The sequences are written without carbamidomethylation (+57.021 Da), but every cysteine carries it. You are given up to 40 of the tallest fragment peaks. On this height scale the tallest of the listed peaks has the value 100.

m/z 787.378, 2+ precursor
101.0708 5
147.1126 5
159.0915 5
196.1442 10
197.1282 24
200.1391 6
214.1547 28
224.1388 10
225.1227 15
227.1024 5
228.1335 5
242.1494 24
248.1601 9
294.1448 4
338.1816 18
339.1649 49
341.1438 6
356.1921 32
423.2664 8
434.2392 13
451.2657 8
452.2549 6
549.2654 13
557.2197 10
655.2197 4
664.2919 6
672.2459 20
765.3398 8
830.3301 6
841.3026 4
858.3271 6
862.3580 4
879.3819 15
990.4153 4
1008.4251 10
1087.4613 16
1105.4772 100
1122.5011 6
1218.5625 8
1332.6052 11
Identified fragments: 147.1126 is y1 +K; 248.1601 is y2 +T; 434.2392 is y3 +W; 549.2654 is y4 +D; 664.2919 is y5 +D; 765.3398 is y6 +T; 879.3819 is y7 +N; 1008.4251 is y8 +E; 1105.4772 is y9 +P; 1218.5625 is y10 +L; 1332.6052 is y11 +N; 242.1494 is b2 +QL; 356.1921 is b3 +N; 862.3580 is y7-NH3; 990.4153 is y8-H2O; 1087.4613 is y9-H2O; 224.1388 is b2-H2O; 225.1227 is b2-NH3; 338.1816 is b3-H2O; 339.1649 is b3-NH3; 451.2657 is b4-H2O; 1122.5011 is b10-H2O; 101.0708 is a1; 214.1547 is a2; 200.1391 is internal-LN-CO; 227.1024 is internal-PE; 228.1335 is internal-LN; 341.1438 is internal-PEN; 557.2197 is internal-PENTD; 672.2459 is internal-PENTDD; 159.0915 is immonium W
Peptide: QLNLPENTDDWTK (near certain)
Theoretical neutral mass: 1572.7420 Da | Bonds covered: 11 of 12 | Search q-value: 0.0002 | Order not fixed by the main ion series: Q1-L2

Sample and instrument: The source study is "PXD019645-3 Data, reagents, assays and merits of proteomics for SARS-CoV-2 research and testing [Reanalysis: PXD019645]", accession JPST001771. Protease: trypsin. Mass spectrometer: Orbitrap Fusion Lumos.